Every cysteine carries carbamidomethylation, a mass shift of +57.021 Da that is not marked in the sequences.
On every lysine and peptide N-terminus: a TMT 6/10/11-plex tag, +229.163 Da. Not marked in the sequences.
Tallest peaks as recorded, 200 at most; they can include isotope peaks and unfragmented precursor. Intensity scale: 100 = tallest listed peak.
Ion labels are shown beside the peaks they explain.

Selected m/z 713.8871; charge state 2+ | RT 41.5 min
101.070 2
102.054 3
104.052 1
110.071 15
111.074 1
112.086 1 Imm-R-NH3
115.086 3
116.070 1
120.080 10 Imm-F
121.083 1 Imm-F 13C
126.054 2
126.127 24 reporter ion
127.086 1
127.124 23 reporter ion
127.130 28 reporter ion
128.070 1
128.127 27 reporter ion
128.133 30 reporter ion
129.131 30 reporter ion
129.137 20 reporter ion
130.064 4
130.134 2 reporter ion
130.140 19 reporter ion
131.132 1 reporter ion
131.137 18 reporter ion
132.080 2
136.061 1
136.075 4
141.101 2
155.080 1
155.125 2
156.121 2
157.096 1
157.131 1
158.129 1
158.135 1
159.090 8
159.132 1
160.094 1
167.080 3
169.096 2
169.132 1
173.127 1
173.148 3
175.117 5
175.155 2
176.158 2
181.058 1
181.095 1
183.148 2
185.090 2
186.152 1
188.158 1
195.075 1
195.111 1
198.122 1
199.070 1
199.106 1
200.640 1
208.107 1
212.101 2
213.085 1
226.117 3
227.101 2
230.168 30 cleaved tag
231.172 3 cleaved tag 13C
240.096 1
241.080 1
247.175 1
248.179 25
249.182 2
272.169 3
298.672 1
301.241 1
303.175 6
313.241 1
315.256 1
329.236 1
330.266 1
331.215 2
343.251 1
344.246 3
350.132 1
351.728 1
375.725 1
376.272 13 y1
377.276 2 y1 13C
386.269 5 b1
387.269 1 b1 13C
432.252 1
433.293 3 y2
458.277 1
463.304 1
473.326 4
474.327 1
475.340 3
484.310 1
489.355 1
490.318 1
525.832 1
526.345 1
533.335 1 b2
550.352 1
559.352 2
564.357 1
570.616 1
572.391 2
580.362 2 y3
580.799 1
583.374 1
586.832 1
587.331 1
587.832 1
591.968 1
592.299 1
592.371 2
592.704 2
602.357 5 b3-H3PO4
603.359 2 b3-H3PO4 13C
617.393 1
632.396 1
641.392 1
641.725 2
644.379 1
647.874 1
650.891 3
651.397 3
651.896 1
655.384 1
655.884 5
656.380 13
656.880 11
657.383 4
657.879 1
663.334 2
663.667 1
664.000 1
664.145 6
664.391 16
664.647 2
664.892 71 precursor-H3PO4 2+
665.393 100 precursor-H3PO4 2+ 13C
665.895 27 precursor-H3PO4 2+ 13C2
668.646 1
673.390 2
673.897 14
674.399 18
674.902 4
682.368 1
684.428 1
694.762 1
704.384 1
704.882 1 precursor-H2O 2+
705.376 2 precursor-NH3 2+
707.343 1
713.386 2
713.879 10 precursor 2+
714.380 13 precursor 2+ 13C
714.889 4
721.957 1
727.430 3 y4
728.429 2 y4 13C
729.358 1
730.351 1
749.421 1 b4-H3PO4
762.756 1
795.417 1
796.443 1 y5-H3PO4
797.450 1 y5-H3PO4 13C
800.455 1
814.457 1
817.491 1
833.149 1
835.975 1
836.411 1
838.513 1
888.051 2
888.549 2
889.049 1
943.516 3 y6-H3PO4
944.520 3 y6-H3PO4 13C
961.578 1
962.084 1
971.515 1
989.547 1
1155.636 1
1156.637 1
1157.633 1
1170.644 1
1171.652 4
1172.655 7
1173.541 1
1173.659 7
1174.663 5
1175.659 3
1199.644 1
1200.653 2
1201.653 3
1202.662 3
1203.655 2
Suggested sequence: RFS(ph)FFGK (99%)
Modifications: phosphorylation on S3
Monoisotopic mass: 1425.7576 Da
Explained intensity: 59%
Bonds covered: 6 of 6
Taxon: Danio rerio
Observed mass: 1425.760 Da

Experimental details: The biological material was derived from Danio rerio. Proteolytic enzyme: trypsin. Acquired on Q Exactive Plus with HCD.